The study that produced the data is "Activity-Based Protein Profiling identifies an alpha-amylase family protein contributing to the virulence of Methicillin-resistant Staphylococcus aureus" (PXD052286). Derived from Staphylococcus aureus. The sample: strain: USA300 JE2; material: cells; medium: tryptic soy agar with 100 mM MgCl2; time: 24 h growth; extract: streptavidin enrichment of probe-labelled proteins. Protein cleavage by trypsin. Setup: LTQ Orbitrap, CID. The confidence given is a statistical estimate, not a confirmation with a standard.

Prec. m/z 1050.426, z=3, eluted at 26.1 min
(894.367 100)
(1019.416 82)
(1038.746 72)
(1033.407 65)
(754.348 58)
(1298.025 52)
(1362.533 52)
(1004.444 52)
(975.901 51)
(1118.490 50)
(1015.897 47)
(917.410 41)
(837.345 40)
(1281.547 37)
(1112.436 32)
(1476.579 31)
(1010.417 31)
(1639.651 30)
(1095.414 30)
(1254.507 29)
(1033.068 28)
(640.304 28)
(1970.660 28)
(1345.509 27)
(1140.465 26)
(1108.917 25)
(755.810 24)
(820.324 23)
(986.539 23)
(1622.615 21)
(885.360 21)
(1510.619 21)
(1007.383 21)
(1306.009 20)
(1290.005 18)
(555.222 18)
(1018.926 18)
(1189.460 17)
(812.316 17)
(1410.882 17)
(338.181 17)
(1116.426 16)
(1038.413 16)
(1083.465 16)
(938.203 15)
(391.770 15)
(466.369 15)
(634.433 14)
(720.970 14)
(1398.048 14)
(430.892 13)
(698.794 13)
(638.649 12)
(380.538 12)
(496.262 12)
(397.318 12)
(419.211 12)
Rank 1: YNNYSNNNQSYNYNN[Deamidated]YNSYNTNSYR - 0.65; alternatively YNNYSNNNQSYNYN[Deamidated]NYNSYNTNSYR - 0.30
The peaks do not settle the modification site.
Fragment annotation (best match):
(894.367 100) <y14++>
(1019.416 82) <y16++>
(1038.746 72) <none>
(1033.407 65) <none>
(754.348 58) <y6>
(1298.025 52) <y21++>
(1362.533 52) <b11>
(1004.444 52) <y8>
(975.901 51) <y15++>
(1118.490 50) <y9>
(1015.897 47) <none>
(917.410 41) <y7>
(837.345 40) <y13++>
(1281.547 37) <y10>
(1112.436 32) <b9>
(1476.579 31) <b12>
(1010.417 31) <y16-H2O++>
(1639.651 30) <b13>
(1095.414 30) <b9-NH3>
(1254.507 29) <y20++>
(1033.068 28) <none>
(640.304 28) <y5>
(1970.660 28) <none>
(1345.509 27) <b11-NH3>
(1140.465 26) <y18++>
(1108.917 25) <none>
(755.810 24) <y12++>
(820.324 23) <none>
(986.539 23) <none>
(1622.615 21) <b13-NH3>
(885.360 21) <y14-H2O++>
(1510.619 21) <y12>
(1007.383 21) <none>
(1306.009 20) <none>
(1290.005 18) <none>
(555.222 18) <b4>
(1018.926 18) <none>
(1189.460 17) <none>
(812.316 17) <none>
(1410.882 17) <none>
(338.181 17) <y2>
(1116.426 16) <none>
(1038.413 16) <none>
(1083.465 16) <none>
(938.203 15) <none>
(391.770 15) <none>
(466.369 15) <none>
(634.433 14) <none>
(720.970 14) <none>
(1398.048 14) <none>
(430.892 13) <none>
(698.794 13) <y11++>
(638.649 12) <none>
(380.538 12) <none>
(496.262 12) <none>
(397.318 12) <none>
(419.211 12) <none>